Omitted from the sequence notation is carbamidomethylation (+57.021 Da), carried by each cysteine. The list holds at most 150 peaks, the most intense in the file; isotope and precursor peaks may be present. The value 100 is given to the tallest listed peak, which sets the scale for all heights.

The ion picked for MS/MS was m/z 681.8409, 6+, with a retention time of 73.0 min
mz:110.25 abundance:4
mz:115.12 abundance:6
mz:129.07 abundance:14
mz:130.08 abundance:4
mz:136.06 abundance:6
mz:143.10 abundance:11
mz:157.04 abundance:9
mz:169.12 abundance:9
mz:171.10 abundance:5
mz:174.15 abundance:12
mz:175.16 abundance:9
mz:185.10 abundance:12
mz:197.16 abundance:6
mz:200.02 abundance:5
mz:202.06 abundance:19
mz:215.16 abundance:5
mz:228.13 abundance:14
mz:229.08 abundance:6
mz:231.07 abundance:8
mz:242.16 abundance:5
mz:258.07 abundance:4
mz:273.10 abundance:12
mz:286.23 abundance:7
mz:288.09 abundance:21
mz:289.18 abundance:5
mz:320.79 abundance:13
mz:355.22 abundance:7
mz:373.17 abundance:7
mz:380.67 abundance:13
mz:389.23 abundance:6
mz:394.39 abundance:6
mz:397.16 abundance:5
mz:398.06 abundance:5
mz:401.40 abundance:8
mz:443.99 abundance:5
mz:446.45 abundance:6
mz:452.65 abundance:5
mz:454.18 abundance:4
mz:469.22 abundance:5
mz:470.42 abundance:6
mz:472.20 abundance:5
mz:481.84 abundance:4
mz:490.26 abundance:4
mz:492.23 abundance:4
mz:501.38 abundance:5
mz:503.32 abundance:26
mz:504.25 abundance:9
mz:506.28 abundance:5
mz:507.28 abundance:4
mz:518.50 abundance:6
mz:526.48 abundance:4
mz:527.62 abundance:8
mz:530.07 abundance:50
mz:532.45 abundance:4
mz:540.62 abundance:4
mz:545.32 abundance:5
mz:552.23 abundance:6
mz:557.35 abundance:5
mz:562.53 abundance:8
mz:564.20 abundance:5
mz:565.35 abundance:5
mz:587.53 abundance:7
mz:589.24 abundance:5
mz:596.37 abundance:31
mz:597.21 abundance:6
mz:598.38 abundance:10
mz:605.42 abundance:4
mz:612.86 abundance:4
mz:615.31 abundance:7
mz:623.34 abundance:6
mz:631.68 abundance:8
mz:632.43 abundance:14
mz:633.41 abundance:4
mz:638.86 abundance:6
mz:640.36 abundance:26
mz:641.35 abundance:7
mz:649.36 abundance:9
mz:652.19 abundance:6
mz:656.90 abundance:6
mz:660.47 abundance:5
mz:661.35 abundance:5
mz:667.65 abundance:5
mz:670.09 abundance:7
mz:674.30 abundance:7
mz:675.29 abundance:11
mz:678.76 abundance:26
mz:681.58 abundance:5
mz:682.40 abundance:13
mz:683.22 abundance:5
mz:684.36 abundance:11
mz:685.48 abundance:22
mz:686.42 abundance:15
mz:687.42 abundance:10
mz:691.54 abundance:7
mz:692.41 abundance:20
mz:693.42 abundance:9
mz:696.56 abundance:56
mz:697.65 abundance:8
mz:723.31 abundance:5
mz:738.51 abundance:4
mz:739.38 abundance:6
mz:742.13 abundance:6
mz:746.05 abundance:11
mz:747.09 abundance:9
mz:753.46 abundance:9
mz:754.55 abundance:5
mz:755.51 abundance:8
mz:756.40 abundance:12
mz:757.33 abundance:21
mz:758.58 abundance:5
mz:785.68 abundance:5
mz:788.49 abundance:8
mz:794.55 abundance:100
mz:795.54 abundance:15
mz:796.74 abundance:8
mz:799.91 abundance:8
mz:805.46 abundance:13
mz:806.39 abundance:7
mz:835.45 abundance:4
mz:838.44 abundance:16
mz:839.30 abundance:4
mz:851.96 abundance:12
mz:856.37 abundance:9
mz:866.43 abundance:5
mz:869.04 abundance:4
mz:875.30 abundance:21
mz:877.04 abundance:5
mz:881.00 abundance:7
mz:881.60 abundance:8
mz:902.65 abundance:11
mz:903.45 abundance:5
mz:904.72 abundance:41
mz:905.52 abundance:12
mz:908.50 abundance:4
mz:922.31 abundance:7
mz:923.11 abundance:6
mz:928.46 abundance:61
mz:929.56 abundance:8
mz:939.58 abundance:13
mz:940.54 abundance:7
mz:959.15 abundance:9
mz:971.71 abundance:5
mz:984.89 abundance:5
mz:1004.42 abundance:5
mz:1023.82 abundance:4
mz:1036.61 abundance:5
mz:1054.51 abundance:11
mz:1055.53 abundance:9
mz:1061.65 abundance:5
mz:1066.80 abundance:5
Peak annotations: y14++ = 794.55, y25+++ = 928.46, y12++ = 696.56, y24+++ = 904.72, b11++ or y10++ = 596.37, y6+ = 640.36, y5+ = 503.32, b6+ = 692.41, b2+ = 202.06, y22+++ = 838.44, y2-H2O+ = 228.13, b7+ = 805.46, y6++ = 320.79, y8+ = 939.58, y15++ = 851.96, b3+ = 273.10, a2+ = 174.15, b2-NH3+ = 185.10, y16++ = 902.65, y9+ = 1054.51, y13++ = 746.05, b6+ 13C = 693.42, y7+ = 753.46, y5+ 13C = 504.25, y9+ 13C = 1055.53, y1+ = 175.16, y17++ = 959.15, y6+ 13C = 641.35, y8+ 13C = 940.54, b7+ 13C = 806.39, imm(Y) = 136.06, y7+ 13C = 754.55
Possible identities:
1) NSAYKQIVDDGLAAQDQHSKLTDPVEAHDWLHGSLAR: 0.99
Elemental formula: C177H273N53O59
Calculated mass: 4084.9991 Da
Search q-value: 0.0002

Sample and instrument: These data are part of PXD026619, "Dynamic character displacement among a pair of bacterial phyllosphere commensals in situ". The study covers Rhizobium sp. Leaf68 and Sphingomonas sp. Leaf257. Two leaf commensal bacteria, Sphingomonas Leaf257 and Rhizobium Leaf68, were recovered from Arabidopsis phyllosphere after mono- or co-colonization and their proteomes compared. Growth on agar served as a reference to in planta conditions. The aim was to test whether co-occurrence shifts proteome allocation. Peptides were generated by digestion with trypsin. How were the spectra acquired? On Orbitrap Fusion, using HCD. Low-resolution MS/MS; allow 0.5 m/z on fragment masses.